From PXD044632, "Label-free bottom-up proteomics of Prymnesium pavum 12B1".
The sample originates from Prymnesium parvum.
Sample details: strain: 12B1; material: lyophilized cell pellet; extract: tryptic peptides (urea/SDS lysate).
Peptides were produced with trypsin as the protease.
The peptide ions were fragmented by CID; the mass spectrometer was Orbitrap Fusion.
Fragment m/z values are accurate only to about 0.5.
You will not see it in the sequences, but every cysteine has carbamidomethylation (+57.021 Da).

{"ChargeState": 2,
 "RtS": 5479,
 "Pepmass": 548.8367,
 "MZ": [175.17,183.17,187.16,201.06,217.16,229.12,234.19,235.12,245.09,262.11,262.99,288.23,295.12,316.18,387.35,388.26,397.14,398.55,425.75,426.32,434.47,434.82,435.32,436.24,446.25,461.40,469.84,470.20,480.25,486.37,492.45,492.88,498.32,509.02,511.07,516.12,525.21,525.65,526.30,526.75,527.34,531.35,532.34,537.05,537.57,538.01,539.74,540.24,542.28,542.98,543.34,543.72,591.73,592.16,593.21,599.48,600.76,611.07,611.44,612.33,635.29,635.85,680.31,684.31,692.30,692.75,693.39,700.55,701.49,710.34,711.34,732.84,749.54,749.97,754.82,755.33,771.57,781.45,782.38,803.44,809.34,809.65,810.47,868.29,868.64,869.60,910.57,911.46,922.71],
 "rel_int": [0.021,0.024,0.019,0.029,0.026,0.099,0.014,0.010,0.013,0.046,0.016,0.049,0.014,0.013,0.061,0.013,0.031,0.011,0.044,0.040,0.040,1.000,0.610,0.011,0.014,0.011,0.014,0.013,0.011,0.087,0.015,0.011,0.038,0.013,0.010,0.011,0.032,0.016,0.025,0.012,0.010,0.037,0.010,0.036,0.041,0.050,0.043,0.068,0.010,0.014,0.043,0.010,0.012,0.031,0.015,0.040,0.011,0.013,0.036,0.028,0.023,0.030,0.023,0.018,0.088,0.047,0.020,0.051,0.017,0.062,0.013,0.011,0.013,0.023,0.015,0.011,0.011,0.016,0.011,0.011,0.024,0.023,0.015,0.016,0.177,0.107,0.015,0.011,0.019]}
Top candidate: LDPATLVVLR
Chance of being right: 0.99
Also possible: nothing close
Modified residues: none
Intensity explained: 50%
Backbone bonds with an ion: 7 of 9
Protein's organism: Prymnesium parvum
Explained peaks: y1 (175.17); y2 (288.23); y3 (387.35); y4 (486.37); y5 (599.48); y6 (700.55); y8 (868.64); y8^2+ (434.82); b2 (229.12); b4 (397.14); b5 (498.32); b6 (611.44); b7 (710.34); b8 (809.65); b7-H2O (692.30); y3 M+1 (388.26); y6 M+1 (701.49); b7 M+1 (711.34); b8 M+1 (810.47); y8 M+1 (869.60)